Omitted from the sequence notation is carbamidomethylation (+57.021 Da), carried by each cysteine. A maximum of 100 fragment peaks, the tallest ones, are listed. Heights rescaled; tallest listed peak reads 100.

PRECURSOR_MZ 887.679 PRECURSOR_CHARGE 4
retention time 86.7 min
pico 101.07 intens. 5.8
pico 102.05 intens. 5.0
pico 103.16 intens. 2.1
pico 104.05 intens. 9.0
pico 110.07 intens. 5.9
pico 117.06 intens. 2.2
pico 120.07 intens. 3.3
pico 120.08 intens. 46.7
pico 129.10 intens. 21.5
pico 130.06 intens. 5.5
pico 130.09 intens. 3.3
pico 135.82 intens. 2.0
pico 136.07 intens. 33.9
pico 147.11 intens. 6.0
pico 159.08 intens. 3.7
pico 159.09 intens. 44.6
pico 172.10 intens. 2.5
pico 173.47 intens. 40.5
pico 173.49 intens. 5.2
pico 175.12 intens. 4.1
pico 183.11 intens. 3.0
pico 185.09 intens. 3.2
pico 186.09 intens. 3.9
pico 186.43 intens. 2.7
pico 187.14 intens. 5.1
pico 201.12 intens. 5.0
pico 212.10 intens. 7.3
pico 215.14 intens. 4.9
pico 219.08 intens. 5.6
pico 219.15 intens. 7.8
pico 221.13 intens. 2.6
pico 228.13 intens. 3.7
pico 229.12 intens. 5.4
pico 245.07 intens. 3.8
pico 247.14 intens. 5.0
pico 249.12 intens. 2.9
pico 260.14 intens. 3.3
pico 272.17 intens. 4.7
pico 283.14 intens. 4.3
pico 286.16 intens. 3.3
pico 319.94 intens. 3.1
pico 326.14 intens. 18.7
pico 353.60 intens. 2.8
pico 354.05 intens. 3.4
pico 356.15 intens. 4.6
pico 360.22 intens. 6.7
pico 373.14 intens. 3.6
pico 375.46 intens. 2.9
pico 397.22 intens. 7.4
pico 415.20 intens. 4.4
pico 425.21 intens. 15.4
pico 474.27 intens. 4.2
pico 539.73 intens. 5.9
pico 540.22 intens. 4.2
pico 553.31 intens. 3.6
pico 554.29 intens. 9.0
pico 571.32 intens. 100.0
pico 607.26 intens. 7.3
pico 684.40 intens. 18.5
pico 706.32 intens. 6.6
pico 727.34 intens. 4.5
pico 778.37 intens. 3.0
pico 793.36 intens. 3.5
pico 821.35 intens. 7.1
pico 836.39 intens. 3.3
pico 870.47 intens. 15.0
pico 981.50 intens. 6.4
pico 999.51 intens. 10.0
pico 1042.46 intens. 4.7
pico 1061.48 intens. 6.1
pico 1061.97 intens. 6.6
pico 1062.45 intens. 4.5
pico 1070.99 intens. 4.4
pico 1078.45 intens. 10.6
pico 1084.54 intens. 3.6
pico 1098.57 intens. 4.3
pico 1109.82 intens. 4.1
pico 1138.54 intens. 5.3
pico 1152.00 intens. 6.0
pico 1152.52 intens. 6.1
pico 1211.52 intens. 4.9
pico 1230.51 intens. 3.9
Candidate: MSMKEVDEQMLSVQSKNSSYFVEWIPNNVK
Chance of being right: 90%
Modifications: none
Molecular formula: C155H243N39O50S3
Calculated mass: 3546.6833 Da
Share of listed intensity explained: 72%
Cleavages seen: 14 of 29
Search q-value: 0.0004
From protein: Tubulin beta-4A chain (TUBB4A, P04350)
Residues: 321-350
Protein's organism: Homo sapiens
Order not fixed by the main ion series: M1-S2, M3-E5, E8-Q9, M10-Y20, N28-V29
Peaks accounted for: [(101.07, "imm. Q"), (102.05, "imm. E"), (104.05, "imm. M"), (120.08, "imm. F"), (129.10, "y(1)-18"), (130.09, "y(1)-17"), (136.07, "imm. Y"), (147.11, "y(1)"), (159.09, "imm. W"), (172.10, "y(3)-17^2"), (183.11, "internal LS-18"), (201.12, "internal LS"), (212.10, "internal PN"), (219.08, "b(2)"), (219.15, "internal FV-28"), (228.13, "internal VQ"), (229.12, "internal EV"), (245.07, "internal DE"), (247.14, "internal FV"), (260.14, "internal MK"), (286.16, "y(5)^2"), (326.14, "internal PNN"), (360.22, "y(3)"), (373.14, "internal DEQ"), (415.20, "internal VEW"), (425.21, "internal PNNV"), (474.27, "y(4)"), (539.73, "b(9)^2"), (554.29, "y(5)-17"), (571.32, "y(5)"), (607.26, "b(5)"), (684.40, "y(6)"), (706.32, "b(6)"), (821.35, "b(7)"), (870.47, "y(7)"), (981.50, "y(8)-18"), (999.51, "y(8)"), (1061.48, "b(19)-18^2"), (1061.97, "b(19)-17^2"), (1078.45, "b(9)"), (1098.57, "y(9)"), (1152.00, "b(20)^2")]

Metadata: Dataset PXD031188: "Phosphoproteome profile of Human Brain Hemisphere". Species: Homo sapiens. Tissue lysis with protease/phosphatase inhibitors, DTT/iodoacetamide, trypsin digestion, desalting, TiO2 phosphopeptide enrichment; label-free LC-MS/MS on Orbitrap Fusion, MaxQuant analysis. Recorded for this sample: material: brain, cerebellar vermis; hemisphere: left; extract: TiO2 phosphopeptide enrichment. Digest: trypsin. Spectra from Orbitrap Fusion, fragmentation method HCD.